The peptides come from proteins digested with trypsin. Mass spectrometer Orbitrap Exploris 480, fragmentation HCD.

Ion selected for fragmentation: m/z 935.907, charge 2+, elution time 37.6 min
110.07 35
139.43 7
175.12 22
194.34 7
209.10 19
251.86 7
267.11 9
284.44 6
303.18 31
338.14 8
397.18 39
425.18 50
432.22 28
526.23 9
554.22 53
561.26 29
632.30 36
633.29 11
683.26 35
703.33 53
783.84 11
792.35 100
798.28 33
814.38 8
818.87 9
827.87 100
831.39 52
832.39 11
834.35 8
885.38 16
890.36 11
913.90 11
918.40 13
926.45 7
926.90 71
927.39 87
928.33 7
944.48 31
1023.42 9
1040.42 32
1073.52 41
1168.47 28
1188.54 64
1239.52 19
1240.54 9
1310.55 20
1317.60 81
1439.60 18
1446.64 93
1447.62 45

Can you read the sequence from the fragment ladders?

From precursor m/z 935.907 and charge 2+, the neutral mass comes to 1869.799 Da.

y ladder as read from the C-terminus, with water plus a proton (19.018) as the base:
y1 175.12: +156.10 = R
y2 303.18: +128.06 = Q
y3 432.22: +129.04 = E
y4 561.26: +129.04 = E
y5 632.30: +71.04 = A
y6 703.33: +71.03 = A
y7 831.39: +128.06 = Q
y8 944.48: +113.09 = L/I
y9 1073.52: +129.04 = E
y10 1188.54: +115.02 = D
y11 1317.60: +129.06 = E
y12 1446.64: +129.04 = E
Step from the final y ion to the whole peptide (MH+): 424.17 = a gap of unknown composition

b series, reading in from the N-terminus, initial value a proton (1.007):
b(n) 425.18: +424.17 = a gap of unknown composition
b(n) 554.22: +129.04 = E
b(n) 683.26: +129.04 = E
b(n) 798.28: +115.02 = D
b(n) 1040.42: +242.14 = a gap, perhaps E + L/I, or K + N
b(n) 1168.47: +128.05 = Q
b(n) 1239.52: +71.05 = A
b(n) 1310.55: +71.03 = A
b(n) 1439.60: +129.05 = E
Gap between the last b ion and the whole peptide (MH+, less water): 413.20 = a gap of unknown composition

The steps fix {424.17}EEDELQAAEEQR, where a mass stands for residues that they leave open. L = Leu or Ile.

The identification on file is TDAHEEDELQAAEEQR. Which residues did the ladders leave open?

The gap of 424.17 is TDAH, calculated 424.171.
Its calculated mass is 1869.798 Da, and the precursor gives 1869.799.

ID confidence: 0.99
Matched peaks: y_1 at 175.12, y_2 at 303.18, y_3 at 432.22, y_4 at 561.26, y_5 at 632.30, y_6 at 703.33, y_7 at 831.39, y_8 at 944.48, y_9 at 1073.52, y_10 at 1188.54, y_11 at 1317.60, y_12 at 1446.64, y_13^2+ at 792.35, y_14^2+ at 827.87, y_15^2+ at 885.38, b_4 at 425.18, b_5 at 554.22, b_6 at 683.26, b_7 at 798.28, b_9 at 1040.42, b_10 at 1168.47, b_11 at 1239.52, b_12 at 1310.55, b_13 at 1439.60, y_8-H2O at 926.45, y_13-NH3^2+ at 783.84, y_14-H2O^2+ at 818.87, a_4 at 397.18, a_5 at 526.23, precursor-H2O^2+ at 926.90, precursor-NH3^2+ at 927.39, AH internal at 209.10, HE internal at 267.11, AHE internal at 338.14, imm. H at 110.07